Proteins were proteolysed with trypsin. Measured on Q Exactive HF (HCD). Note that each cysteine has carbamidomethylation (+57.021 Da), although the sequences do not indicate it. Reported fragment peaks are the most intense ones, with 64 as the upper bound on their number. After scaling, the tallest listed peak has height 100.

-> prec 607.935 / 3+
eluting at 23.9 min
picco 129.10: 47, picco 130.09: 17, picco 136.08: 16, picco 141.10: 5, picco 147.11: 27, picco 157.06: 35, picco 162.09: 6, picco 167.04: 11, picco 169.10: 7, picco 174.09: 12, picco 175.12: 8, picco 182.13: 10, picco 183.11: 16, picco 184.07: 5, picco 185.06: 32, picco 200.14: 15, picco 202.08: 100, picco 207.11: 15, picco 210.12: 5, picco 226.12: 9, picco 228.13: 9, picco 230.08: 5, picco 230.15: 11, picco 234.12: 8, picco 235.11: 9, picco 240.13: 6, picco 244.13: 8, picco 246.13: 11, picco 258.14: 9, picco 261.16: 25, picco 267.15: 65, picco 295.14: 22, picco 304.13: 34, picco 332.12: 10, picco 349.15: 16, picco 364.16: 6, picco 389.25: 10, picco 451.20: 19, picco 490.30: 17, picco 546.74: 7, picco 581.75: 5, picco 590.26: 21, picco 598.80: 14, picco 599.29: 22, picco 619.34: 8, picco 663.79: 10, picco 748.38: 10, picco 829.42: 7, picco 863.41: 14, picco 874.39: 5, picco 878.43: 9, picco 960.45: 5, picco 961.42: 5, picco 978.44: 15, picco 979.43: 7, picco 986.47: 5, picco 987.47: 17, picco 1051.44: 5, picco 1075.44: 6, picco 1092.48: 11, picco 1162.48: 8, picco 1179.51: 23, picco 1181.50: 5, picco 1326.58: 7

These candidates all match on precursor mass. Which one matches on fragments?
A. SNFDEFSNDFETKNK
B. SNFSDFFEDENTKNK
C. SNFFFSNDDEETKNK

C, i.e. SNFFFSNDDEETKNK.

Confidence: 0.99
Identified fragments:
- y1-H2O, 129.10
- y1-NH3, 130.09
- y1, 147.11
- a2, 174.09
- b2-H2O, 184.07
- b2-NH3, 185.06
- b2, 202.08
- internal FS-CO, 207.11
- internal ND, 230.08
- internal TK, 230.15
- internal FS, 235.11
- y2-NH3, 244.13
- y2, 261.16
- internal FF-CO, 267.15
- internal FF, 295.14
- b3-NH3, 332.12
- b3, 349.15
- y3, 389.25
- y4, 490.30
- y9++, 546.74
- y10-NH3++, 581.75
- y10++, 590.26
- y5, 619.34
- y11++, 663.79
- y6, 748.38
- y7, 863.41
- y8, 978.44
- y9-NH3, 1075.44
- y9, 1092.48
- y10-NH3, 1162.48
- y10, 1179.51
- y11, 1326.58